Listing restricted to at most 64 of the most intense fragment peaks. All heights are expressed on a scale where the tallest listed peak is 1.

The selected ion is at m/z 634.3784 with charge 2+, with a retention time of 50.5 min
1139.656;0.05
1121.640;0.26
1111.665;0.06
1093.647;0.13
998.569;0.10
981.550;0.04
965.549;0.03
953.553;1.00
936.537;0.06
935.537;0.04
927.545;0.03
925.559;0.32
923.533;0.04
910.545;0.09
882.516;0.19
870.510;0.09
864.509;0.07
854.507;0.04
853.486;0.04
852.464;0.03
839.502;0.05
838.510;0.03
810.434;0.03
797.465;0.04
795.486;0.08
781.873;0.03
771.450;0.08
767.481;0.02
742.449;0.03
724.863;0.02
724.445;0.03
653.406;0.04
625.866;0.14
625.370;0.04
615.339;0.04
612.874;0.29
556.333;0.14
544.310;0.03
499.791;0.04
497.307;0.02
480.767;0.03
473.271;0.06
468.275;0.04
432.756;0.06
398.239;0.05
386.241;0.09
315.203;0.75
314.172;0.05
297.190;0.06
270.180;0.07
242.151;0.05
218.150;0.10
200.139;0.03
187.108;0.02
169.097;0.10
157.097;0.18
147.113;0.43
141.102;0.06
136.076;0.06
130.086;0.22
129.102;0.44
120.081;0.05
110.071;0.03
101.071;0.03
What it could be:
1) (carb)-ILQVRAASAPAK (0.99)
Modifications: carbamylation on the N-terminus
Molecular formula: C55H98N18O16
Error: +1.1 ppm
Share of listed intensity explained: 85%
Protein match: Treacle protein (TCOF1, Q13428)
Location: 297-308
Neutral mass: 1266.742 Da
Residues whose order the peaks leave open: none
Peak identities:
* 953.55 = b9
* 315.20 = y3
* 129.10 = a1
* 147.11 = y1
* 925.56 = a9
* 1121.64 = b11
* 130.09 = y1-NH3
* 882.52 = b8
* 157.10 = b1
* 625.87 = prec-NH3++
* 556.33 = y11++
* 1093.65 = y11-H2O
* 218.15 = y2
* 998.57 = y10
* 169.10 = int AP
* 870.51 = y9
* 386.24 = y4
* 771.45 = y8
* 795.49 = b7
* 270.18 = b2
* 864.51 = b8-H2O
* 297.19 = y3-H2O
* 936.54 = b9-NH3
* 141.10 = int AP-CO
* 473.27 = y5
* 1111.67 = y11
* 432.76 = b8-H2O++
* 398.24 = b3
* 242.15 = int LQ
* 499.79 = y10++
* 625.37 = prec-H2O++
* 615.34 = y7
* 468.28 = b9-H2O++
* 981.55 = y10-NH3
* 653.41 = b5
* 935.54 = b9-H2O
* 853.49 = y9-NH3
* 200.14 = y2-H2O
* 724.45 = b6
* 101.07 = immonium Q
* 544.31 = y6
* 497.31 = b4

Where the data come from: Organism(s): Homo sapiens. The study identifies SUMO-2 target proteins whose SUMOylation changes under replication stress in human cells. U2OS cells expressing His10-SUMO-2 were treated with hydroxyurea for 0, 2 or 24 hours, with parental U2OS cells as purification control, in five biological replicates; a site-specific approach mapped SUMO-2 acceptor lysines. Sample details: strain: U2OS; treatment: hydroxyurea; time: 2 h; extract: His10-SUMO-2 conjugate purification (denaturing). Digestion: trypsin. Fragmentation | HCD.